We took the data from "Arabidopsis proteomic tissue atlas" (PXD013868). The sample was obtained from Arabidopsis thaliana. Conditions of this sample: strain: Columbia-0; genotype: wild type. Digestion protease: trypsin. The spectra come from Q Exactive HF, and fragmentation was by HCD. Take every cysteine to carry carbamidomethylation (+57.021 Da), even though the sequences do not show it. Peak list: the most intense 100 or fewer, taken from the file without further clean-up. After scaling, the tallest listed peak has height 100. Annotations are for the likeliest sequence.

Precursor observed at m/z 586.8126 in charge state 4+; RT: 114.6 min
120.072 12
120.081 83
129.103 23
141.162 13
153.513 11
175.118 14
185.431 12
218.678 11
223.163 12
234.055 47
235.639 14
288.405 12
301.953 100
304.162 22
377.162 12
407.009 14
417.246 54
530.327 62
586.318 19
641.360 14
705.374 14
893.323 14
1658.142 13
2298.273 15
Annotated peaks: 175.118 -> y1 | 304.162 -> y2 | 417.246 -> y3 | 530.327 -> y4 | 641.360 -> y5-NH3 | 120.081 -> immonium F
First choice: KLLDVTETIHEEMFQLIER
Confidence: low
Precursor neutral mass: 2343.221 Da